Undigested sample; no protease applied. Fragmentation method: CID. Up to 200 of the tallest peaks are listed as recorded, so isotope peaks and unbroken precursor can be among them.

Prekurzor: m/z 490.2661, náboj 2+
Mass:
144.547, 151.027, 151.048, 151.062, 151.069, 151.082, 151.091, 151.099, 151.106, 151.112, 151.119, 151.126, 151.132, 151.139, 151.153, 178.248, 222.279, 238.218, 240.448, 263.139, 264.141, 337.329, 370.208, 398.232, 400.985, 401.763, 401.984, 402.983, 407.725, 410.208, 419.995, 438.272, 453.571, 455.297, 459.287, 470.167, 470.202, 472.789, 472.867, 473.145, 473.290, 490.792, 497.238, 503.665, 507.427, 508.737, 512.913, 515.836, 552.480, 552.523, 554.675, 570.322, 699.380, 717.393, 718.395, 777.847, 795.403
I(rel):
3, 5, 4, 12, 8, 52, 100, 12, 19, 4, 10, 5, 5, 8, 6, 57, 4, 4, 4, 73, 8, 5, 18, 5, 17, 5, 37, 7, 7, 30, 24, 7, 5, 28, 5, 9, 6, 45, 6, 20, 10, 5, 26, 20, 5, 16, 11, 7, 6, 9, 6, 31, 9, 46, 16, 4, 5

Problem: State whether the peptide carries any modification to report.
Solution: None to report.

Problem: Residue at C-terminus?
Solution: Phenylalanine (F).

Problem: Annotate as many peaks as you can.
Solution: 263.139: y2, 264.141: y2 isotope, 370.208: b5, 410.208: y3, 497.238: y4, 570.322: b7, 699.380: b8-H2O, 717.393: b8, 718.395: b8 isotope, 795.403: y8

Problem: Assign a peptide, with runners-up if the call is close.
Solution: ALAGGISFPF (confidence 0.99)

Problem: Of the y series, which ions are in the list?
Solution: y2, y3, y4 and y8.

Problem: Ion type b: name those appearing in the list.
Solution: b5, b7 and b8.

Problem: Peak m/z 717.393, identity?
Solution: At m/z 717.393: b8, corresponding to the first 8 residues (ALAGGISF), charge 1+.